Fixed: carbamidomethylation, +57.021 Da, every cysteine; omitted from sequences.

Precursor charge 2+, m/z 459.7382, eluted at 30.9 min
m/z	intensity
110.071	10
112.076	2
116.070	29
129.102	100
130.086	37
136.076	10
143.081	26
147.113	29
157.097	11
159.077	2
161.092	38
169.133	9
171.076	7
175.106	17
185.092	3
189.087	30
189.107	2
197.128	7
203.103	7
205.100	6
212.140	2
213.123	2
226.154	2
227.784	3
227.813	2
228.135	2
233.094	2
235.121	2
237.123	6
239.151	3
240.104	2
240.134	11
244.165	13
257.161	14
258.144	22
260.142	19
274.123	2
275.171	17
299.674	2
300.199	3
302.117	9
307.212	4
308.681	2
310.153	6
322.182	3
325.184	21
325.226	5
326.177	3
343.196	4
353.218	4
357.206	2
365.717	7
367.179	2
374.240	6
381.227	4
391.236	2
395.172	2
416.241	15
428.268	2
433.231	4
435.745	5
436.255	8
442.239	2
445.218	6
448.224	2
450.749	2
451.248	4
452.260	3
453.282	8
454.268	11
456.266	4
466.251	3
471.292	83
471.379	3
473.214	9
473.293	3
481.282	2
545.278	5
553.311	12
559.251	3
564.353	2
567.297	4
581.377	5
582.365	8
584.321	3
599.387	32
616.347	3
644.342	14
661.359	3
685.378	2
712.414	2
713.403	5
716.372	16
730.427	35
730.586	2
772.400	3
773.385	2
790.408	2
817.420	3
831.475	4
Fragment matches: 147.113 y1 +K, 244.165 y2 +P, 381.227 y3 +H, 452.260 y4 +A, 553.311 y5 +T, 716.372 y6 +Y, 817.420 y7 +T, 203.103 b2 +TT, 129.102 y1-H2O, 130.086 y1-NH3, 226.154 y2-H2O, 185.092 b2-H2O, 175.106 a2, 110.071 immonium H, 136.076 immonium Y
Top candidate: TTYTAHPK
Confidence: 99%
Other contenders: none
Formula: C41H63N11O13 | Matched intensity: 28% | Bond coverage: 7 of 7 | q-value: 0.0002 | Taxon: Mus musculus | Precursor neutral mass: 917.462 Da
Likely interfering peptide: STMKPVQK/2 at m/z 459.76, with 189.087 b2, 275.171 y2, 374.240 y3, 448.224 b4, 471.292 y4, 545.278 b5, 599.387 y5, 644.342 b6, 730.427 y6, 772.400 b7, 831.475 y7

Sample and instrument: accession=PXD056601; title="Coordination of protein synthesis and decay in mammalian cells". Sample: Mus musculus. Proteolytic enzyme: trypsin. Instrument: Orbitrap Exploris 480 (fragmentation by HCD).